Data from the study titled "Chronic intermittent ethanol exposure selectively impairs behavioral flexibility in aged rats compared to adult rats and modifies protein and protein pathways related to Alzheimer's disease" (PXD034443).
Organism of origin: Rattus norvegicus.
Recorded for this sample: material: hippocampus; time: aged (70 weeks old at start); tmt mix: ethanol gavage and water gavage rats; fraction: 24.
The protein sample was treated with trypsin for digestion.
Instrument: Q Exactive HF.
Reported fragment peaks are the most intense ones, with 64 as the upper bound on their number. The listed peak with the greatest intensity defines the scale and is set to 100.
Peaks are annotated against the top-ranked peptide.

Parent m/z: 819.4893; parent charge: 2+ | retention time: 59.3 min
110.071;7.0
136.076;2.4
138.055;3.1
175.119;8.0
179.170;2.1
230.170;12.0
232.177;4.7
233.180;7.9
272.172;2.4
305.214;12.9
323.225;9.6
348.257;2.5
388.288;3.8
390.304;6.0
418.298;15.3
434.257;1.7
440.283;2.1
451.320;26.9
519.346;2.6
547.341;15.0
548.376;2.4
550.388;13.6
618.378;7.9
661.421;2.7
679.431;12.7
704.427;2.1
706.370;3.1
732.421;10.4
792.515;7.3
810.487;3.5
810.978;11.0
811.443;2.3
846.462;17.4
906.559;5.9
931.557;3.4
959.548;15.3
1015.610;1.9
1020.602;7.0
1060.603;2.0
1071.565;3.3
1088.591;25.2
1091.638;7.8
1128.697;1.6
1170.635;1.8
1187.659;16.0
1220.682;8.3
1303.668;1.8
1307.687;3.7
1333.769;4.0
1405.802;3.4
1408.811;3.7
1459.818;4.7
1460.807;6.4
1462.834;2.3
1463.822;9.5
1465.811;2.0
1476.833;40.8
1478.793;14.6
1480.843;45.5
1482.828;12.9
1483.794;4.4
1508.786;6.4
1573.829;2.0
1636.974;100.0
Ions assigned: 305.214: intact tag; 390.304: a1; 418.298: b1; 451.320: y1; 519.346: a2; 547.341: b2; 550.388: y2; 618.378: b3; 661.421: y3-H2O; 679.431: y3; 704.427: a4; 732.421: b4; 792.515: y4; 810.487: p-H2O^2+; 810.978: p-NH3^2+; 846.462: b5; 906.559: y5; 931.557: a6; 959.548: b6; 1020.602: y6; 1060.603: a7; 1071.565: b7-NH3; 1088.591: b7; 1091.638: y7; 1170.635: b8-NH3; 1187.659: b8; 1220.682: y8
Top hit: (tmtpro)-LEANNLEVK(tmtpro) (99%)
PTMs: a TMTpro tag on the N-terminus and a TMTpro tag on K9
Chemical formula: C60[13C]14H126N14[15N]4O22
Error: -0.3 ppm
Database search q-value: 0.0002
Protein: Early endosome antigen 1 (Eea1, A0A8I6AIN6)
Protein's organism: Rattus norvegicus
Precursor neutral mass: 1636.964 Da
Order taken from the database: none